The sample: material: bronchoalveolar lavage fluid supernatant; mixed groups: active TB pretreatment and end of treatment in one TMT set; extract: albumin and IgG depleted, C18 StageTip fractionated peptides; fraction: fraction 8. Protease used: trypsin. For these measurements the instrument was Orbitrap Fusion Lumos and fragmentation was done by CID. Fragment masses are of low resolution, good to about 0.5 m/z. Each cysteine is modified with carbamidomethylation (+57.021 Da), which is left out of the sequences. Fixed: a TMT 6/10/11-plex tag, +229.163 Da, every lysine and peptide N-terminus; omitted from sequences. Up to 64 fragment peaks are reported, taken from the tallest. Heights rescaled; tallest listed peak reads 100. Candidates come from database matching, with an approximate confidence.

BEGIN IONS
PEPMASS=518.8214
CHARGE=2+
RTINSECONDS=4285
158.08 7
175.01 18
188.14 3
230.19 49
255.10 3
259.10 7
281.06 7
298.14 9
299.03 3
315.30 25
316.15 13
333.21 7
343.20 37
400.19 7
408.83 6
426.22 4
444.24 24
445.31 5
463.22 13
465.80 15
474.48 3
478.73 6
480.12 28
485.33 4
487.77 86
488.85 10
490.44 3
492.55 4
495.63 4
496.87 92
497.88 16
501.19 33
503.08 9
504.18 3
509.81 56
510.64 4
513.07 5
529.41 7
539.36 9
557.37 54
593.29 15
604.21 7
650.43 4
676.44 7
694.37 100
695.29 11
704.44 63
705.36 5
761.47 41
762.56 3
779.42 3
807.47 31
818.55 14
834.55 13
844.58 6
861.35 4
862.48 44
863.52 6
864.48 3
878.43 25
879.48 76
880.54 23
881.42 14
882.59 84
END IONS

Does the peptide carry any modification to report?
No, nothing to report.

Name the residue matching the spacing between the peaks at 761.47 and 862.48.
Here the gap is 101.01, a match for threonine (T) with its residue mass of 101.05.

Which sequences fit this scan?
ITIFGTR - very high, 99%

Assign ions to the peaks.
158.08 = y1-17, 175.01 = y1, 259.10 = y2-17, 315.30 = a1, 333.21 = y3, 343.20 = b1, 426.22 = b2-18, 444.24 = b2, 445.31 = b2+i, 463.22 = y4-17, 480.12 = y4, 509.81 = prec-18(2+), 529.41 = a3, 539.36 = b3-18, 557.37 = b3, 593.29 = y5, 694.37 = y6, 695.29 = y6+i, 704.44 = b4, 705.36 = b4+i, 761.47 = b5, 762.56 = b5+i, 844.58 = b6-18, 862.48 = b6, 863.52 = b6+i

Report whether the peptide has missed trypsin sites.
Zero.